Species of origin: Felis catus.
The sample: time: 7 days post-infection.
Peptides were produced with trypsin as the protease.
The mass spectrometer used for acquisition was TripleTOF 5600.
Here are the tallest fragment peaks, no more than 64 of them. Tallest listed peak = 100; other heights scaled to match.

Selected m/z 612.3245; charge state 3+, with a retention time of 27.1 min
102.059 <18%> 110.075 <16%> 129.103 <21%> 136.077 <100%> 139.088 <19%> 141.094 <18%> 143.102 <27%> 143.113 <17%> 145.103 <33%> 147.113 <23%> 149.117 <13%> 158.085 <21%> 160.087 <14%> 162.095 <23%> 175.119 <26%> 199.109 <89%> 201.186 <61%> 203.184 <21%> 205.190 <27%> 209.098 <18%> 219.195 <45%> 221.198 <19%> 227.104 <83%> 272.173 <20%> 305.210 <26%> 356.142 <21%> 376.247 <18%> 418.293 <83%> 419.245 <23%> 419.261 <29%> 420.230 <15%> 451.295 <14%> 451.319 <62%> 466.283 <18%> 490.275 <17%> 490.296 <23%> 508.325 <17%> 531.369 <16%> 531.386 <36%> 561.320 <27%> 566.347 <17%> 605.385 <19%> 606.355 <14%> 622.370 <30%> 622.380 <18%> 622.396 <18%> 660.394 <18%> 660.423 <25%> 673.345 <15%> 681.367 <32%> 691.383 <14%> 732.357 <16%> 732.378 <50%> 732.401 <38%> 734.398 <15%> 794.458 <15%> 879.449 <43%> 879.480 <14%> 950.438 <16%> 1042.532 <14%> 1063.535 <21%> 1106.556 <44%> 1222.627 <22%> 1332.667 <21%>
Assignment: [+304.2054]-NAAGNFYINDK[+304.2054]
Conf.: probable
Elemental formula: C68[13C]14H127N21[15N]2O24 | Cleavages seen: 8 of 10 | Protein's organism: Felis catus | Measured neutral mass: 1833.952 Da | Order not fixed by the main ion series: G4-N5, I8-N9
Explained peaks: 136.077 Y immonium, 419.261 b(1), 451.319 y(1), 490.296 b(2), 561.320 b(3), 566.347 y(2), 673.345 y(9)(2+), 732.401 b(5), 879.449 b(6), 1042.532 b(7)